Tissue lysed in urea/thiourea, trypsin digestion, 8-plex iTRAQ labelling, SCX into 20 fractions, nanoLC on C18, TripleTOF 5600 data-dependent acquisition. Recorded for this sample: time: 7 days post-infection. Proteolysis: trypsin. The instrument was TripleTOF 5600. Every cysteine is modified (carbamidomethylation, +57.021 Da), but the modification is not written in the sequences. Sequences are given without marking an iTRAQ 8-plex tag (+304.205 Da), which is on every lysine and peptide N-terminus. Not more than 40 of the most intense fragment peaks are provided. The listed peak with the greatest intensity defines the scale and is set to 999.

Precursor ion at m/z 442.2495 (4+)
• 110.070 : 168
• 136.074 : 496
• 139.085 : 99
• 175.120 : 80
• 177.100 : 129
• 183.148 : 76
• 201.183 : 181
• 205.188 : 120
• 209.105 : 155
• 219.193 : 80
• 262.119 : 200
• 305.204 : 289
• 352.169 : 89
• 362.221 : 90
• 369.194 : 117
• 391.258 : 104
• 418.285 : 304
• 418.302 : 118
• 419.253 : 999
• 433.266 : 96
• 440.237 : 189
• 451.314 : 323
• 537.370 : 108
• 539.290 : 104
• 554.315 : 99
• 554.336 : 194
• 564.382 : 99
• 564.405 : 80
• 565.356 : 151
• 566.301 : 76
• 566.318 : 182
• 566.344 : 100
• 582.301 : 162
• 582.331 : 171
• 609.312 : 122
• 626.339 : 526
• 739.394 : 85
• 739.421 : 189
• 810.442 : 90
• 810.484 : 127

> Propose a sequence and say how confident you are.
NYLGGFALSVAHGR - 99%

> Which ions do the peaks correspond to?
110.070: Imm-H, 136.074: Imm-Y, 175.120: y1, 209.105: int(AH), 262.119: int(GGF), 352.169: y3-NH3, 369.194: y3, 391.258: a1, 419.253: b1, 440.237: y4, 554.315: a2, 609.312: y6-NH3, 626.339: y6, 739.421: y7, 810.442: y8

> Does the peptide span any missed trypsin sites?
Missed cleavages: none.

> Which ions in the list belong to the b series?
b1.

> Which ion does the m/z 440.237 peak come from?
The signal at m/z 440.237 is annotated y4: the last 4 residues (AHGR), charge 1+.

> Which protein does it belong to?
Tyrosine-protein kinase (SYK, A0ABI7WW40), residues 46 to 59.